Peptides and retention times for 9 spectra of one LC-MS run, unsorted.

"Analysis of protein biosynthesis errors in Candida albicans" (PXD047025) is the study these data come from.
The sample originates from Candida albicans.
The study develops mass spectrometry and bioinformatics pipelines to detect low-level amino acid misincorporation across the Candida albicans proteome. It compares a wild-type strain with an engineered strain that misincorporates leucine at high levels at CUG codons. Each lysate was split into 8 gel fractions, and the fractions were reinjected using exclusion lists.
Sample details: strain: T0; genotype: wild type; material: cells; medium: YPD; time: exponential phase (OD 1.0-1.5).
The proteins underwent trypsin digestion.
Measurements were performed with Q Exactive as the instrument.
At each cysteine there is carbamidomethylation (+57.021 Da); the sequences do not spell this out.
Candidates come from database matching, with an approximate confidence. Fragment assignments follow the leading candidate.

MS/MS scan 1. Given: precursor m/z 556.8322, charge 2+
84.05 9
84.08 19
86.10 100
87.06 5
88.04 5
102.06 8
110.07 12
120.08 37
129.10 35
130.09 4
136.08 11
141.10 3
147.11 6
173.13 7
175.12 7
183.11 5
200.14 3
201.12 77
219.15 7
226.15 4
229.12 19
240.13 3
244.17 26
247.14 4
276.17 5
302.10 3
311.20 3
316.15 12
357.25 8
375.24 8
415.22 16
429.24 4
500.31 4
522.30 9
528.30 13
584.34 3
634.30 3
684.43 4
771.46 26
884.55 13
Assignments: 147.11 (y1 +K), 244.17 (y2 +P), 357.25 (y3 +L), 684.43 (y6 +DIV), 771.46 (y7 +S), 884.55 (y8 +I), 229.12 (b2 +DI), 429.24 (b4 +IS), 129.10 (y1-H2O), 130.09 (y1-NH3), 226.15 (y2-H2O), 88.04 (a1), 201.12 (a2), 316.15 (int(ISD)), 415.22 (int(SDIV)), 84.08 (imm(K-NH3)), 86.10 (imm(L/I))
Candidate: DIISDIVLPK 0.99
Elution time: 70.8 minutes

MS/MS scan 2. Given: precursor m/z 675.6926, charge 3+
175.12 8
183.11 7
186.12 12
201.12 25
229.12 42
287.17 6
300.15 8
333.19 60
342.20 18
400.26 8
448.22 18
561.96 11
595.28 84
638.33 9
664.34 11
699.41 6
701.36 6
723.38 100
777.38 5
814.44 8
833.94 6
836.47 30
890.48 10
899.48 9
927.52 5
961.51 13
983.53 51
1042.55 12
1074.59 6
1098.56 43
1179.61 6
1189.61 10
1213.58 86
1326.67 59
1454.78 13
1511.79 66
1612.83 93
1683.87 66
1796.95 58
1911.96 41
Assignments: 175.12 (y1 +R), 333.19 (y3 +TG), 448.22 (y4 +D), 595.28 (y5 +F), 723.38 (y6 +K), 836.47 (y7 +I), 983.53 (y8 +F), 1098.56 (y9 +D), 1213.58 (y10 +D), 1326.67 (y11 +I), 1454.78 (y12 +K), 1511.79 (y13 +G), 1612.83 (y14 +T), 1683.87 (y15 +A), 561.96 (y15^3), 1796.95 (y16 +L), 1911.96 (y17 +D), 229.12 (b2 +ID), 342.20 (b3 +L), 699.41 (b7), 927.52 (b9 +ID), 1042.55 (b10 +D), 1189.61 (b11 +F), 201.12 (a2), 186.12 (int(GK)), 287.17 (int(TGK)), 300.15 (int(DLA)), 400.26 (int(TGKI))
Candidate: IDLATGKIDDFIKFDTGR 0.99
Elution time: 66.4 minutes

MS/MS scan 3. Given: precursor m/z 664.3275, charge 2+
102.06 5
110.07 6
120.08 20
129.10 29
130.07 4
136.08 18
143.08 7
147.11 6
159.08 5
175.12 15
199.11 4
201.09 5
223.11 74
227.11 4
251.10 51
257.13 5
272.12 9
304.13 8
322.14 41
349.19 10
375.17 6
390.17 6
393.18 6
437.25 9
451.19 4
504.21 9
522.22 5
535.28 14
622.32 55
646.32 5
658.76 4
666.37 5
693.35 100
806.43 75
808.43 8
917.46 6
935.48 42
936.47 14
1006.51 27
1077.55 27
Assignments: 175.12 (y1 +R), 349.19 (y3 +SS), 535.28 (y5 +SV), 622.32 (y6 +S), 693.35 (y7 +A), 806.43 (y8 +I), 935.48 (y9 +E), 1077.55 (y11 +AA), 251.10 (b2 +SY), 322.14 (b3 +A), 393.18 (b4 +A), 522.22 (b5 +E), 917.46 (y9-H2O), 304.13 (b3-H2O), 375.17 (b4-H2O), 504.21 (b5-H2O), 223.11 (a2), 143.08 (int(AA)), 159.08 (int(AS)), 201.09 (int(AE)), 272.12 (int(AAE)), 102.06 (imm(E)), 136.08 (imm(Y))
Candidate: SYAAEIASSVSSR 0.99
Elution time: 42.5 minutes

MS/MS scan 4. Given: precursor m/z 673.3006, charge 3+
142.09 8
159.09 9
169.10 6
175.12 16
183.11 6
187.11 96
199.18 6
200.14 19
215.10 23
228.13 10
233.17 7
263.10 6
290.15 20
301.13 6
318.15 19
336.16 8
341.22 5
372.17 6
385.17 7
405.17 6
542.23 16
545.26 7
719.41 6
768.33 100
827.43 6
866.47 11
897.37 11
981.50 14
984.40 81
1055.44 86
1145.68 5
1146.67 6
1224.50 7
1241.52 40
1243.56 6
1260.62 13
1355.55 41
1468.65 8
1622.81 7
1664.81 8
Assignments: 175.12 (y1 +R), 290.15 (y2 +D), 405.17 (y3 +D), 542.23 (y4 +H), 768.33 (y6 +PE), 897.37 (y7 +E), 984.40 (y8 +S), 1055.44 (y9 +A), 1241.52 (y10 +W), 1468.65 (y12 +LN), 215.10 (b2 +DV), 263.10 (y4-NH3^2), 1224.50 (y10-NH3), 385.17 (b4-H2O), 187.11 (a2), 200.14 (int(LN-CO)), 228.13 (int(LN)), 301.13 (int(NW)), 318.15 (int(STF-H2O)), 336.16 (int(STF)), 372.17 (int(NWA)), 159.09 (imm(W))
Candidate: DVSTFLNWASEPEHDDR 0.99
Elution time: 69.5 minutes

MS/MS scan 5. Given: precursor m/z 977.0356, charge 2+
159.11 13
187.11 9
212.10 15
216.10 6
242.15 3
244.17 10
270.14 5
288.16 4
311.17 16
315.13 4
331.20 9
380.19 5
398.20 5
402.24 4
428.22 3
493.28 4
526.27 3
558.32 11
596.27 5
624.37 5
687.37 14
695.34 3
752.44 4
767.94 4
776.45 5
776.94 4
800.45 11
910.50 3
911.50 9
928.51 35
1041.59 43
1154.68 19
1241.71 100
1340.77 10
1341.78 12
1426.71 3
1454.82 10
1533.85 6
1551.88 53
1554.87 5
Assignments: 244.17 (y2 +PK), 331.20 (y3 +S), 402.24 (y4 +A), 558.32 (y6 +GV), 687.37 (y7 +E), 800.45 (y8 +I), 928.51 (y9 +Q), 1041.59 (y10 +I), 1154.68 (y11 +L), 1241.71 (y12 +S), 1340.77 (y13 +V), 1454.82 (y14 +N), 1551.88 (y15 +P), 776.45 (y15^2), 187.11 (b2 +SV), 288.16 (b3 +T), 910.50 (y9-H2O), 911.50 (y9-NH3), 767.94 (y15-NH3^2), 270.14 (b3-H2O), 596.27 (b6-NH3), 695.34 (b7-NH3), 1533.85 (b15-H2O), 159.11 (a2), 212.10 (int(NP)), 216.10 (int(TN)), 242.15 (int(IQ)), 311.17 (int(PNV)), 398.20 (int(PNVS)), 428.22 (int(QIEG)), 624.37 (int(PNVSLI)), 1341.78 (y13 isotope)
Candidate: SVTNPNVSLIQIEGVASPK 0.99
Elution time: 61.5 minutes

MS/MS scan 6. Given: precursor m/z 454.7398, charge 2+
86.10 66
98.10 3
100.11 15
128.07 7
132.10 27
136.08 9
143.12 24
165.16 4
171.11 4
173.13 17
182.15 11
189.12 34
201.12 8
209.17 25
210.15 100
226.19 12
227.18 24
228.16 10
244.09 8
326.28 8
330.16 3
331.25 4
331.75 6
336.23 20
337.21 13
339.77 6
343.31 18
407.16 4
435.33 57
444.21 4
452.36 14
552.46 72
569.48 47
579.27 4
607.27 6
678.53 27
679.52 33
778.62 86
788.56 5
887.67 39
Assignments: 132.10 (y1 +L), 189.12 (y2 +G), 201.12 (b2 +SL), 330.16 (b3 +E), 444.21 (b4 +N), 607.27 (b5 +Y), 171.11 (y2-H2O), 173.13 (a2), 86.10 (imm(L/I)), 136.08 (imm(Y))
Candidate: SLENYLGL 0.99
Elution time: 73.8 minutes

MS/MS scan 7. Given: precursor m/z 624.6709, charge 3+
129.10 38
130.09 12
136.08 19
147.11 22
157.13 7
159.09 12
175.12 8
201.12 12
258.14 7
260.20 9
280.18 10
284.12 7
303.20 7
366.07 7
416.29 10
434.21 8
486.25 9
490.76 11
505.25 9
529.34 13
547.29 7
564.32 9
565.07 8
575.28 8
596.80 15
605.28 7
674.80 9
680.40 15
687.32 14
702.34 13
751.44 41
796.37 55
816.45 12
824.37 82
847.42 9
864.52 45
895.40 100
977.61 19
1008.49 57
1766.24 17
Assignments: 147.11 (y1 +K), 303.20 (y3 +GV), 416.29 (y4 +L), 680.40 (y6 +YT), 751.44 (y7 +A), 864.52 (y8 +L), 977.61 (y9 +L), 824.37 (b7), 895.40 (b8 +A), 1008.49 (b9 +L), 596.80 (b11^2 +LA), 129.10 (y1-H2O), 130.09 (y1-NH3), 796.37 (a7), 136.08 (imm(Y))
Candidate: DGQTREHALLAYTLGVK 0.99
Elution time: 48.5 minutes

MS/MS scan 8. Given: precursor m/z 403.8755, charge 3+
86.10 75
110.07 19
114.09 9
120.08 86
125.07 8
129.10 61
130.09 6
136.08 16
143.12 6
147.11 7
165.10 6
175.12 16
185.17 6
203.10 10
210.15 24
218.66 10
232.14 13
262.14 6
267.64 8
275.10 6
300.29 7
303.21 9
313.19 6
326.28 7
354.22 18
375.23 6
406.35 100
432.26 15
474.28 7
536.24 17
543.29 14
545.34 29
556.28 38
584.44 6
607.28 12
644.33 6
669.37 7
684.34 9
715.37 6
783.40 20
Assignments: 147.11 (y1 +K), 262.14 (y2 +D), 375.23 (y3 +L), 474.28 (y4 +V), 536.24 (b4), 607.28 (b5 +A), 129.10 (y1-H2O), 130.09 (y1-NH3), 86.10 (imm(L/I)), 136.08 (imm(Y))
Candidate: TRYDAEVLDK 0.99
Elution time: 25.6 minutes

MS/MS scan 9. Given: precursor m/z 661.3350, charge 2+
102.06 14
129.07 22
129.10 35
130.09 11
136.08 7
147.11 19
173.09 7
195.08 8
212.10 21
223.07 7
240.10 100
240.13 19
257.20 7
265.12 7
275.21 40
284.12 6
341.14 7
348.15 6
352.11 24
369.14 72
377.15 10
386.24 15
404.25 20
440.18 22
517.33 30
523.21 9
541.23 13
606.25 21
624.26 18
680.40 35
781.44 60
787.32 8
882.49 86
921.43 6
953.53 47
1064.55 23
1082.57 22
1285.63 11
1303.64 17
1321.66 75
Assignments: 147.11 (y1 +K), 275.21 (y2 +K), 404.25 (y3 +E), 517.33 (y4 +L), 680.40 (y5 +Y), 781.44 (y6 +T), 882.49 (y7 +T), 953.53 (y8 +A), 1082.57 (y9 +E), 240.10 (b2 +(-17.03)-QQ), 369.14 (b3 +E), 440.18 (b4 +A), 541.23 (b5 +T), 129.10 (y1-H2O), 130.09 (y1-NH3), 257.20 (y2-H2O), 386.24 (y3-H2O), 223.07 (b2-NH3), 352.11 (b3-NH3), 523.21 (b5-H2O), 624.26 (b6-H2O), 787.32 (b7-H2O), 212.10 (a2), 341.14 (a3), 1321.66 (p), 173.09 (int(AT)), 265.12 (int(TY)), 102.06 (imm(E)), 136.08 (imm(Y))
Candidate: (-17.03)-QQEATTYLEKK 0.99
Elution time: 32.0 minutes